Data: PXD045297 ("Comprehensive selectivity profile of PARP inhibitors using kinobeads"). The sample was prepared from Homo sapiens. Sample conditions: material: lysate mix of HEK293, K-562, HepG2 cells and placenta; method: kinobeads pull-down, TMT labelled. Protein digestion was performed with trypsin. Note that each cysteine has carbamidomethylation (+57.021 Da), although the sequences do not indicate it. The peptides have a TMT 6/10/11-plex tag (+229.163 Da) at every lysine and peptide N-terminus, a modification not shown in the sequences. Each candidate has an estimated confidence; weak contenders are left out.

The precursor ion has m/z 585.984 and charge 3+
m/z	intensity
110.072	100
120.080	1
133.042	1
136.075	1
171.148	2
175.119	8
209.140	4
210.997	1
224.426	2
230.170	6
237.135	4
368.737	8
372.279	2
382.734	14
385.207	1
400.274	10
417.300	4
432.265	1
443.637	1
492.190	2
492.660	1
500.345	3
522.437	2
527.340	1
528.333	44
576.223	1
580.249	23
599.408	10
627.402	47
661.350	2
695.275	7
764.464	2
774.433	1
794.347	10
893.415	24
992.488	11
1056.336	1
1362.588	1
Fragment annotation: 175.119 y1 | 580.249 y5 | 695.275 y6 | 794.347 y7 | 893.415 y8 | 992.488 y9 | 400.274 b2 | 528.333 b3 | 627.402 b4 | 764.464 b5 | 382.734 b5++ | 432.265 b6++ | 492.190 y4-NH3 | 372.279 a2 | 599.408 a4 | 209.140 int(VH-CO) | 237.135 int(VH) | 385.207 int(VVDA) | 110.072 immonium H | 133.042 immonium C(cam) | 230.170 whole tag
Match: GLQVHVVVDACSSR (0.99)
Modifications: only the fixed ones | Elemental formula: C71[13C]4H127N22[15N]O23S | Monoisotopic mass: 1754.9300 Da | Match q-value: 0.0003 | Protein match: Isochorismatase domain-containing protein 2 (ISOC2, Q96AB3) | Position in protein: 126-139 | Organism: Homo sapiens